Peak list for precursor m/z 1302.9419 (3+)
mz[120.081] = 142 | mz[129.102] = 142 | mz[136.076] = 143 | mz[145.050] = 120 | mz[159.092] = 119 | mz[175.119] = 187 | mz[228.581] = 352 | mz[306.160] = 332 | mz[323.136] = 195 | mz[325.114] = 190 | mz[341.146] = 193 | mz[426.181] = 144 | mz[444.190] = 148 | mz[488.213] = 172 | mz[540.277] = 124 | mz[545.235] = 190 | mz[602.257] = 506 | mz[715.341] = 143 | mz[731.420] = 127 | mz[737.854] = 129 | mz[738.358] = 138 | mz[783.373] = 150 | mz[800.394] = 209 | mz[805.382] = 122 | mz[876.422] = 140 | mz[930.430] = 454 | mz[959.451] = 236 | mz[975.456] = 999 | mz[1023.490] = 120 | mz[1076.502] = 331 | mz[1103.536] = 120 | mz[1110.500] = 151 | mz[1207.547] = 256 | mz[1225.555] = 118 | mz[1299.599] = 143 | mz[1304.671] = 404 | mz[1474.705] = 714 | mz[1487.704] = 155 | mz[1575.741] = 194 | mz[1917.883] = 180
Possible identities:
#1 (pyro)-QTQFGGLNTPYPGGLNTPYPGGMTPGLMTPGTGELDMR	good
Chemical formula: C171H260N44O55S3
Calculated monoisotopic mass: 3905.8063 Da
Error: -0.6 ppm
Explained intensity: 67%
Cleavages seen: 14 of 37
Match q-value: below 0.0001
Protein's organism: Homo sapiens
Neutral mass: 3905.804 Da
Residues the ladder does not order: Q1-Q3, N8-T9, P10-Y19, P20-M23, P25-L27, P30-D36
Annotated peaks: 175.119 is y1, 306.160 is y2, 975.456 is y9, 1076.502 is y10, 1207.547 is y11, 1474.705 is y14, 737.854 is y14++, 1575.741 is y15, 1917.883 is y19, 959.451 is y19++, 341.146 is b3, 488.213 is b4, 545.235 is b5, 602.257 is b6, 715.341 is b7, 930.430 is b9, 323.136 is b3-H2O, 444.190 is int(PGGMT), 540.277 is int(PGGLNT), 120.081 is imm(F), 136.076 is imm(Y), 738.358 is y14++ M+1

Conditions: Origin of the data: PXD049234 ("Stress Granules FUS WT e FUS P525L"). The sample was sourced from Homo sapiens. Proteins were proteolysed with trypsin. Acquisition details: instrument Orbitrap Exploris 480, fragmentation HCD.